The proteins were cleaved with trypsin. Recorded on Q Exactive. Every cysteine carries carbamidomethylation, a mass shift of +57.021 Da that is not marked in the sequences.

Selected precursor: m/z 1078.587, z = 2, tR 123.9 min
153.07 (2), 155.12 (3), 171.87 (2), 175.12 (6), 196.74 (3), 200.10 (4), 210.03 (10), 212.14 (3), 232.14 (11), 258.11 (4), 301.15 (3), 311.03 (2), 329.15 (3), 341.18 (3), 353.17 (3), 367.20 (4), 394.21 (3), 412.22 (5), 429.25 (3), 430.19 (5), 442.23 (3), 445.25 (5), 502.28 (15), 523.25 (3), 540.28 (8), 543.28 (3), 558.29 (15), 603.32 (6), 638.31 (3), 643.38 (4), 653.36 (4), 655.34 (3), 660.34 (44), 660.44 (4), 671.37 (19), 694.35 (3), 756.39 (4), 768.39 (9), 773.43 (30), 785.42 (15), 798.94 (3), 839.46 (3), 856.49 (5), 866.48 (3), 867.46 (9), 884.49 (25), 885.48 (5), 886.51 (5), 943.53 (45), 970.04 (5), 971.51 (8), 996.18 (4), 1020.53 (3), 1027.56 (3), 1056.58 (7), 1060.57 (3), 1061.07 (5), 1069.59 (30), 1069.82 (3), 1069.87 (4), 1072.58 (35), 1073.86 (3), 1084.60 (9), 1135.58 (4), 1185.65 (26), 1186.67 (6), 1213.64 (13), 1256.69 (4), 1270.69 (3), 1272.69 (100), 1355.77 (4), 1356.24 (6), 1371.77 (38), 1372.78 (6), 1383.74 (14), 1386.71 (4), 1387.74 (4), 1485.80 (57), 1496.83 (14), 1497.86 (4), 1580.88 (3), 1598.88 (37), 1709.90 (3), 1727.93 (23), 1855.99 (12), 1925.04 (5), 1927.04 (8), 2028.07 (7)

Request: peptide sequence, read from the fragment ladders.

The precursor ion at m/z 1078.587 carries charge 2+, so its neutral mass is 2155.159 Da.

y ions read from the C-terminal end; the starting point is water plus a proton (19.018):
y1 175.12: +156.10 = R
y2 232.14: +57.02 = G
y(n) 445.25: +213.11 = maybe G + R, or N + V; order not shown
y(n) 502.28: +57.03 = G
y(n) 603.32: +101.04 = T
y(n) 660.34: +57.02 = G
y(n) 773.43: +113.09 = L/I
y(n) 886.51: +113.08 = L/I
y(n) 943.53: +57.02 = G
y(n) 1072.58: +129.05 = E
y(n) 1185.65: +113.07 = L/I
y(n) 1272.69: +87.04 = S
y(n) 1371.77: +99.08 = V
y(n) 1485.80: +114.03 = N
y(n) 1598.88: +113.08 = L/I
y(n) 1727.93: +129.05 = E
y(n) 1855.99: +128.06 = Q
y(n) 1927.04: +71.05 = A
y(n) 2028.07: +101.03 = T
MH+ exceeds the last y ion by 128.10, corresponding to K

Take a proton (1.007) as the start and read the b series from the N-terminus:
b(n) 429.25: +428.24 = a stretch that the mass alone does not identify
b(n) 558.29: +129.04 = E
b(n) 671.37: +113.08 = L/I
b(n) 785.42: +114.05 = N
b(n) 884.49: +99.07 = V
b(n) 971.51: +87.02 = S
b(n) 1084.60: +113.09 = L/I
b(n) 1213.64: +129.04 = E
b(n) 1383.74: +170.10 = maybe A + V, or G + L/I; order not shown
b(n) 1496.83: +113.09 = L/I
b(n) 1925.04: +428.21 = a stretch that the mass alone does not identify
Interval from the last b ion to the full peptide (MH+ less H2O): 213.12 = maybe G + R, or N + V; order not shown

So far the sequence reads KTAQELNVSLEGLLGTG[gap 213.11]GR, with masses in place of the unread parts. L = Leu or Ile.

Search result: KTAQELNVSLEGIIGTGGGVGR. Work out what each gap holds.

- GGV: calculated 213.111, observed 213.11
Its calculated mass is 2155.160 Da, and the precursor gives 2155.159.

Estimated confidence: secure
Explained peaks: {"175.12": "y1", "200.10": "internal-AQ", "212.14": "b2-18", "232.14": "y2", "258.11": "internal-QE", "301.15": "internal-TAQ", "329.15": "internal-AQE", "412.22": "b4-17", "429.25": "b4", "430.19": "internal-TAQE", "442.23": "internal-AQEL", "445.25": "y5", "502.28": "y6", "540.28": "b5-18", "558.29": "b5", "603.32": "y7", "653.36": "b6-18", "660.34": "y8", "671.37": "b6", "756.39": "y9-17", "768.39": "b7-17", "773.43": "y9", "785.42": "b7", "856.49": "a8", "866.48": "b8-18", "867.46": "b8-17", "884.49": "b8", "886.51": "y10", "943.53": "y11", "971.51": "b9", "1069.59": "precursor-18(2+)", "1072.58": "y12", "1084.60": "b10", "1185.65": "y13", "1213.64": "b11", "1272.69": "y14", "1371.77": "y15", "1383.74": "b13", "1485.80": "y16", "1496.83": "b14", "1580.88": "y17-18", "1598.88": "y17", "1709.90": "y18-18", "1727.93": "y18", "1855.99": "y19", "1925.04": "b20", "1927.04": "y20", "2028.07": "y21"}